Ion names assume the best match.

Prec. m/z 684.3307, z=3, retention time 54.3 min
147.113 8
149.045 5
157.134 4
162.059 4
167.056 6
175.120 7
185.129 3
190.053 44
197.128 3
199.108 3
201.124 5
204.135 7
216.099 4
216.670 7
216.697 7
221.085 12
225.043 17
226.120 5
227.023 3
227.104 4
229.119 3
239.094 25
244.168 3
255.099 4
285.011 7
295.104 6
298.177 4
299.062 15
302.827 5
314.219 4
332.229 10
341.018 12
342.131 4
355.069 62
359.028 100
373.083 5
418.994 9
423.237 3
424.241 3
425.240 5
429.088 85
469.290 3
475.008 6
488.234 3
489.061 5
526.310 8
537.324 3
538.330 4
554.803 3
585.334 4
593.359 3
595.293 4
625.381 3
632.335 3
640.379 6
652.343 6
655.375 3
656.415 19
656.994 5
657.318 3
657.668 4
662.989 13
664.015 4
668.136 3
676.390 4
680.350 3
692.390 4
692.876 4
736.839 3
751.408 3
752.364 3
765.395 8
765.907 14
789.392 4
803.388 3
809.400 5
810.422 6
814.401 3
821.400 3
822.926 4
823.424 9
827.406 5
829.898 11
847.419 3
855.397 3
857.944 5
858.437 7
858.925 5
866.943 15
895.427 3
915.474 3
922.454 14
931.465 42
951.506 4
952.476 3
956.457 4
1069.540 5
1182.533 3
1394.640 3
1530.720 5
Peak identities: 147.11 y1 +K | 204.14 y2 +G | 332.23 y3 +K | 469.29 y4 +H | 526.31 y5 +G | 625.38 y6 +V | 951.51 y8 +YY | 692.39 y11(2+) +YLR | 765.91 y12(2+) +F | 823.42 y13(2+) +D | 866.94 y14(2+) +S | 931.47 y15(2+) +E | 190.05 b1 +[Acetyl]-M[Oxidation] | 314.22 y3-H2O | 857.94 y14-H2O(2+) | 858.44 y14-NH3(2+) | 922.45 y15-H2O(2+) | 255.10 b2-CH4SO | 342.13 b3-CH4SO | 162.06 a1
Candidate: [Acetyl]-M[Oxidation]ESDFYLRYYVGHKGK
ID confidence: confident, 99%
Next best: none in contention
PTMs: acetylation on the N-terminus and oxidation on M1; Theoretical neutral mass: 2049.9618 Da; Explained intensity: 24%; Stretches of unproven order: Y6-R8

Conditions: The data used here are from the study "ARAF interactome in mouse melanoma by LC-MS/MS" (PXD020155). Sample from Mus musculus. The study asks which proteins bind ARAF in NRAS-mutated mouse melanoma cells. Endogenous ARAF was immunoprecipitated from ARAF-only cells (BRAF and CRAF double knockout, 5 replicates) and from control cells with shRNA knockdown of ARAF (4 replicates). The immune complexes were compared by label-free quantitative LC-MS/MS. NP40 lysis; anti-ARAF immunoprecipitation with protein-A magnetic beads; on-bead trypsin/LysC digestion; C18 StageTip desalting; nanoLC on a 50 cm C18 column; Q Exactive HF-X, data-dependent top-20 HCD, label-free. The sample: strain: NRAS-mutated mouse melanoma cells; material: cultured melanoma cells; medium: HAM F-12 with 10% fetal bovine serum; extract: anti-ARAF immunoprecipitation, on-bead tryptic digest. The protease used was trypsin. Measured on Q Exactive HF-X (HCD).